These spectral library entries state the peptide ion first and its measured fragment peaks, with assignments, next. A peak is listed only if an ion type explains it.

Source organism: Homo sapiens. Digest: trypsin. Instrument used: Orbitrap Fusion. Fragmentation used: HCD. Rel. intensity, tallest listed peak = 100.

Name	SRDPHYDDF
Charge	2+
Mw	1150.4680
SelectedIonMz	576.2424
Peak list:
{986.397, 2} = b8
{871.370, 2} = b7
{793.316, 24} = y6
{775.305, 2} = y6-H2O
{756.343, 7} = b6
{728.348, 3} = a6
{696.263, 3} = y5
{628.237, 13} = internal PHYDD
{593.279, 43} = b5
{567.236, 7} = precursor-H2O++
{565.285, 8} = a5
{559.204, 5} = y4
{531.184, 2} = internal HYDD
{513.210, 11} = internal DPHY
{493.702, 48} = b8++
{484.697, 2} = b8-H2O++
{456.220, 4} = b4
{436.188, 31} = b7++
{416.156, 1} = internal HYD
{398.182, 3} = internal PHY
{396.140, 2} = y3
{394.124, 8} = internal YDD
{378.675, 10} = b6++
{359.167, 100} = b3
{342.141, 2} = b3-NH3
{341.156, 1} = b3-H2O
{301.129, 1} = internal HY
{297.143, 19} = b5++
{281.113, 10} = y2
{279.098, 6} = internal YD
{263.103, 1} = y2-H2O
{251.103, 2} = internal YD-CO
{244.140, 4} = b2
{235.119, 18} = internal PH
{231.061, 3} = internal DD
{227.114, 5} = b2-NH3
{207.124, 4} = internal PH-CO
{203.066, 1} = internal DD-CO
{166.086, 6} = y1
{136.076, 9} = imm. Y
{120.081, 3} = imm. F
//
Match confidence: 99%

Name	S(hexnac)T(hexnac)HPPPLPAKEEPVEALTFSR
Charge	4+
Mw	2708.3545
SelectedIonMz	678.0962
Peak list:
{1573.827, 4} = y14
{1277.638, 7} = y11
{1148.595, 6} = y10
{1058.068, 2} = y19++
{1019.553, 31} = y9
{989.537, 100} = y18++
{980.531, 3} = y18-H2O++
{941.010, 30} = y17++
{922.499, 2} = y8
{892.484, 7} = y16++
{823.432, 10} = y7
{805.418, 4} = y7-H2O
{787.416, 12} = y14++
{705.713, 13} = y19+++
{703.369, 3} = y12++
{694.389, 8} = y6
{660.027, 18} = y18+++
{627.674, 2} = y17+++
{623.352, 6} = y5
{573.341, 2} = internal PPPLPA
{555.277, 3} = internal PAKEE
{510.282, 4} = y9++
{510.267, 8} = y4
{409.220, 5} = y3
{405.250, 7} = internal PPPL
{297.192, 3} = internal PAK
//
Match confidence: 90%